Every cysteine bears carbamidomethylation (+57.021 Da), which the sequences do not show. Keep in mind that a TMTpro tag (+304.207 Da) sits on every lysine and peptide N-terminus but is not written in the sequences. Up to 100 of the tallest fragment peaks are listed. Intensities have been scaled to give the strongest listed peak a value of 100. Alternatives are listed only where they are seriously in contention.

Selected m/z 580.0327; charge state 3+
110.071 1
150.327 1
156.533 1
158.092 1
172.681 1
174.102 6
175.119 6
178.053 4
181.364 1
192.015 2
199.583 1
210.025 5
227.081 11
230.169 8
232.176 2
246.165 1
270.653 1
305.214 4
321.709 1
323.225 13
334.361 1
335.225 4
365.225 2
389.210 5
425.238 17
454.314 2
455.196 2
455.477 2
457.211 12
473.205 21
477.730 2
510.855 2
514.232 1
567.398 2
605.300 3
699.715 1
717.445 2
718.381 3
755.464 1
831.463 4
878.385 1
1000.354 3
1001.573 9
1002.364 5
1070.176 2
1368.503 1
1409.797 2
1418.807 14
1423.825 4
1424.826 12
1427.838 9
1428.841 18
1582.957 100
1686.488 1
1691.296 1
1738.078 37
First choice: KGIILAGGSGTR, fairly high, 90%
PTMs: only the fixed ones | Calculated mass: 1737.0758 Da | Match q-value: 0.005 | Order taken from the database: G2-I3, A6-T11
Matched peaks:
* 158.092 = y1-NH3
* 175.119 = y1
* 305.214 = cleaved tag
* 454.314 = b3^2+
* 510.855 = b4^2+
* 567.398 = b5^2+
* 605.300 = y7
* 718.381 = y8
* 831.463 = y9
* 1001.573 = y11
* 1738.078 = precursor

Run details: The proteins had been digested by trypsin. Instrument: Orbitrap Exploris 480. Charge deconvolution was applied to those fragments whose charge was readable.